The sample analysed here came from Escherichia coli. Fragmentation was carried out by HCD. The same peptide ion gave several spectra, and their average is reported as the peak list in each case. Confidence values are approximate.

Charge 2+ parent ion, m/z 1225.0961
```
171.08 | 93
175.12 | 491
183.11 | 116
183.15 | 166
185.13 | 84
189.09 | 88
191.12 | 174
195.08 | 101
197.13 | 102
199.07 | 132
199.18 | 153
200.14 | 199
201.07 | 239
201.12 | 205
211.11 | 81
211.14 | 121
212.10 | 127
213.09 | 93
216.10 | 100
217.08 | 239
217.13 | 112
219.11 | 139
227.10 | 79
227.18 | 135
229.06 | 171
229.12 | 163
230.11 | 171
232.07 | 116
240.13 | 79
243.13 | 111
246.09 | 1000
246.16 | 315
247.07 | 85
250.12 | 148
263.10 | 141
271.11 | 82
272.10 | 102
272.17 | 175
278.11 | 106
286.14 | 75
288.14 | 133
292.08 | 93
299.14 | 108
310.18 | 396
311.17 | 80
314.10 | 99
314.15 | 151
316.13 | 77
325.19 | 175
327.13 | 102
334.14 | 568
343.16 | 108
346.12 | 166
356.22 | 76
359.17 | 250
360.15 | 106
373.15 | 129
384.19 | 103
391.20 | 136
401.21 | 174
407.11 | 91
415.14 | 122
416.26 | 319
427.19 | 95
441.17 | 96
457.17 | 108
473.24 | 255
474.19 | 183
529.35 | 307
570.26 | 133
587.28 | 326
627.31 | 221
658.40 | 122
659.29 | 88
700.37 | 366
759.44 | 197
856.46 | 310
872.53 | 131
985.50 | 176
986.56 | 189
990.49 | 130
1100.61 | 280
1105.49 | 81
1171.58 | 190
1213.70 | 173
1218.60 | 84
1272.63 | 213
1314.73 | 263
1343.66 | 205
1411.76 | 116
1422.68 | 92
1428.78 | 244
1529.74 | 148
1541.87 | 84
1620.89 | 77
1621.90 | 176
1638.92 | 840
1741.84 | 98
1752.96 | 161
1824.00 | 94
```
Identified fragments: 1638.92 (y15); 334.14 (b3); 175.12 (y1); 416.26 (y4); 246.16 (y2); 529.35 (y5); 1100.61 (y10); 1314.73 (y12); 1428.78 (y13); 759.44 (y7); 986.56 (y9); 1621.90 (y15-NH3); 325.19 (int(PLN)); 191.12 (a2); 1213.70 (y11); 219.11 (b2); 872.53 (y8); 658.40 (y6); 1411.76 (y13-NH3); 407.11 (int(DMC[+57.0215])); 1541.87 (y14); 1620.89 (y15-H2O); 316.13 (b3-H2O)
Top hit: AFDMC[+57.0215]AN[+0.9840]PLNTLNNLTELGIAR (confidence 0.99)
Modifications: carbamidomethylation on C5 and deamidation on N7 | Order not fixed by the main ion series: A1-F2, M4-N7, G19-I20